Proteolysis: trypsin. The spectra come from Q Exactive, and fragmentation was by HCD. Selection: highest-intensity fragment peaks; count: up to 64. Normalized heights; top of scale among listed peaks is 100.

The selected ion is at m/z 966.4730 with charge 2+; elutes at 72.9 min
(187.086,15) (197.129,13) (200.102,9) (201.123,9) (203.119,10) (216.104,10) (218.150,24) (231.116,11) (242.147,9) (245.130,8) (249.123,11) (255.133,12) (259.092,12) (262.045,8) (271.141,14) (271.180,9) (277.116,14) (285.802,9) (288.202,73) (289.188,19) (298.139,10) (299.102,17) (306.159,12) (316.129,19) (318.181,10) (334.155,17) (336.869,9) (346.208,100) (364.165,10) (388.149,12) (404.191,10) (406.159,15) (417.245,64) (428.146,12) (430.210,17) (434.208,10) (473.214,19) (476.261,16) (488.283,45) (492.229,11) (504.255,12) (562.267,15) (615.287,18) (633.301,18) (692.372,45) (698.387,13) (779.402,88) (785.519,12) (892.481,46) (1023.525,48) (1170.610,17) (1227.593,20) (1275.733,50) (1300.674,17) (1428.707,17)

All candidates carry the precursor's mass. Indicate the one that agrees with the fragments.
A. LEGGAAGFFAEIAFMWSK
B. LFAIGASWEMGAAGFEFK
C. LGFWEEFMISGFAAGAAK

Choose C, LGFWEEFMISGFAAGAAK. The number of matched b and y ions is 0 for A, 0 for B and 12 for C.

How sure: 0.99
Marked peaks:
200.102,int. AAG
201.123,y2-NH3
218.150,y2
245.130,int. MI
249.123,int. EF-CO
259.092,int. EE
271.141,int. AAGA
277.116,int. EF
289.188,y3
306.159,int. FW-CO
316.129,int. WE
318.181,b3
334.155,int. FW
346.208,y4
388.149,int. EEF-H2O
406.159,int. EEF
417.245,y5
488.283,y6
504.255,b4
615.287,b5-H2O
633.301,b5
692.372,y8
779.402,y9
892.481,y10
1023.525,y11